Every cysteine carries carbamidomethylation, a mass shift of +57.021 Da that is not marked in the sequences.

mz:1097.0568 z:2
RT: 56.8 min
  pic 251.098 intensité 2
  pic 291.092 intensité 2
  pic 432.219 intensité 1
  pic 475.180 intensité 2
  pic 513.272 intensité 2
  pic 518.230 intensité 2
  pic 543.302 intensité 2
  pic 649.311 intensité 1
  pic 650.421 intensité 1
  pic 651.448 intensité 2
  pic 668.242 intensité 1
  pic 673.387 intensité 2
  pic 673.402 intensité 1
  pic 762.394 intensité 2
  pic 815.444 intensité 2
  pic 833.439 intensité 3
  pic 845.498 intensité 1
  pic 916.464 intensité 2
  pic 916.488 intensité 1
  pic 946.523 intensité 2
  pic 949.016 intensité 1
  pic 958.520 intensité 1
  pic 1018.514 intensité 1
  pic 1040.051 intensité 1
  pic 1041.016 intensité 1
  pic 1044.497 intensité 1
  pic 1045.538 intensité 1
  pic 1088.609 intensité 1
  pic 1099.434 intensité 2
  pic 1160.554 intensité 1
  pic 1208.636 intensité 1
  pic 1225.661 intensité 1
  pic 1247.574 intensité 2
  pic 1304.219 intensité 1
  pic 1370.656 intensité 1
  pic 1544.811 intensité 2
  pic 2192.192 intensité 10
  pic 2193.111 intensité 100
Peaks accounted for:
a_2	251.098
y_3	432.219
b_5-18	518.230
b_6	649.311
y_5	673.402
b_7	762.394
b_8-18	815.444
b_8	833.439
y_8	916.488
b_9	946.523
y_18-18^2	949.016
y_9	1045.538
y_10	1160.554
y_11	1247.574
y_14	1544.811
precursor	2193.111
Possible peptides:
1. DYLGSILAISDEAGN(+0.98)KLEQR, probability 0.85
Elemental formula: C94H153N25O35; Theoretical neutral mass: 2192.0961 Da; Mass error: +1.3 ppm; From protein: Teneurin-like YD-shell domain-containing protein (D1632_10710, A0A3M7LBY0); Protein's organism: Chryseobacterium nematophagum; Neutral mass: 2192.099 Da; Residues whose order the peaks leave open: D1-I6, A13-N15, K16-L17, E18-R20

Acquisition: Origin (species): Chryseobacterium nematophagum. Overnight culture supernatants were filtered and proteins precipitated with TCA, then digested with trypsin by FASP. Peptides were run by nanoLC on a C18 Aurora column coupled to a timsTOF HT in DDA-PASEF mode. Sample conditions: material: culture supernatant (secreted proteins); genotype: wild type; time: overnight culture; extract: TCA precipitation. Digestion of the proteins employed trypsin. The experiment used timsTOF HT as its mass spectrometer.